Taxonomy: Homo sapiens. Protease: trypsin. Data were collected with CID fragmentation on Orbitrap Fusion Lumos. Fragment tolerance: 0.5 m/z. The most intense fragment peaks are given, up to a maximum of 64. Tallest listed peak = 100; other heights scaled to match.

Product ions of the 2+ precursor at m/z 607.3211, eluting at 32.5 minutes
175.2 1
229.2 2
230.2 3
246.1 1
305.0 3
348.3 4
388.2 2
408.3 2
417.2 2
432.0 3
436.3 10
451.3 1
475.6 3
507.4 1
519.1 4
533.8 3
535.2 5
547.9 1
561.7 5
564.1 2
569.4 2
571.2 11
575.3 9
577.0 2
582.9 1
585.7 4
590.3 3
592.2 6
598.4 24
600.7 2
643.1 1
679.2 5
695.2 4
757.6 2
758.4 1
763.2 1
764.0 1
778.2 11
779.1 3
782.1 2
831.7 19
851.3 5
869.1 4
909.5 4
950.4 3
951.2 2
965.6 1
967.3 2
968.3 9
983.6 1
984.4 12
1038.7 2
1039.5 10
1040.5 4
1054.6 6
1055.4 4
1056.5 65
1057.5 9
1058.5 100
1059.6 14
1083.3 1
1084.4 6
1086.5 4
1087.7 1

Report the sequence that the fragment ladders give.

Precursor m/z 607.3211, charge 2+, neutral mass 1212.628 Da.

y series (read from the C-terminus; start 19.018, water plus a proton):
y ion 432.0: +413.0 = unidentified residues
y ion 519.1: +87.1 = S
y ion 679.2: +160.1 = C(+57.02)
y ion 778.2: +99.0 = V
From the last y ion up to MH+: 435.4 = M with the terminal +304.21

Take a proton (1.007) as the start and read the b series from the N-terminus:
b1 436.3: +435.3 = M with the terminal +304.21
b2 535.2: +98.9 = V
b3 695.2: +160.0 = C(+57.02)
b5 869.1: +173.9 = tentatively S + S
b6 968.3: +99.2 = V
b7 1039.5: +71.2 = A
Remainder from the last b ion to MH+ minus water: 156.1 = R

Given the precursor mass, the b ion at 869.1 and the y ion at 432.0 break bonds that are 86.5 apart: S

Spectrum assigned to (+304.21)-MVC(+57.02)SSVAR (calc. 1212.628 Da).

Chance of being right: 0.99
Peak annotations:
y4: 432.0
y5: 519.1
y6: 679.2
y7: 778.2
b1: 436.3
b2: 535.2
b3: 695.2
b5: 869.1
b6: 968.3
b7: 1039.5
b5-H2O: 851.3
b6-H2O: 950.4
precursor-H2O(2+): 598.4
y7 13C: 779.1
b6-H2O 13C: 951.2
b7 13C: 1040.5